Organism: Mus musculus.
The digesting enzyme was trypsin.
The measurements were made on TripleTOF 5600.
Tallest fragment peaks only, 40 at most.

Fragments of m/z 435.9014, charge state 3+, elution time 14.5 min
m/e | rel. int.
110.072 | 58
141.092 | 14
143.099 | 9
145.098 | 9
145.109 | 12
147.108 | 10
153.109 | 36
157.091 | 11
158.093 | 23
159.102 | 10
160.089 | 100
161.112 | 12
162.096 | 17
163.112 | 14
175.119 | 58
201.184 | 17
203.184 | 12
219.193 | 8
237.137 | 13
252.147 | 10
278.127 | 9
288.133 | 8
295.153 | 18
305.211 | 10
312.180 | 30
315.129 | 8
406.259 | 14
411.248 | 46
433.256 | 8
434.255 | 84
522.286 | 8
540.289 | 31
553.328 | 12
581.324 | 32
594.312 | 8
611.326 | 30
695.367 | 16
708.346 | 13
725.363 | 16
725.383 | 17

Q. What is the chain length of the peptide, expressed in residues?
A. Peptide length = 8 residues.

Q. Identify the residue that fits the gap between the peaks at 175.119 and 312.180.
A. The spacing comes out at 137.061. That corresponds to histidine (H), residue mass 137.059.

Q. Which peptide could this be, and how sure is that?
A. [+304.2054]-EFNAEVHR
Chance of being right: 90%

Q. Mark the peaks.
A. 110.072 Imm-H | 158.093 y1-NH3 | 175.119 y1 | 295.153 y2-NH3 | 305.211 cleaved tag | 312.180 y2 | 315.129 int(NAE) | 406.259 a1 | 411.248 y3 | 434.255 b1 | 540.289 y4 | 553.328 a2 | 581.324 b2 | 611.326 y5 | 695.367 b3 | 708.346 y6-NH3 | 725.363 y6

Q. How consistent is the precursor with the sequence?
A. Calculation gives m/z 435.8999, hence an error of +3.3 ppm.

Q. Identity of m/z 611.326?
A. The ion y5 gives the peak at m/z 611.326; it corresponds to the last 5 residues (AEVHR), charge 1+.

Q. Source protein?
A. Large ribosomal subunit protein uL18 (Rpl5, P47962), residues 189 to 196.

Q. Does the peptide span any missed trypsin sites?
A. It has none.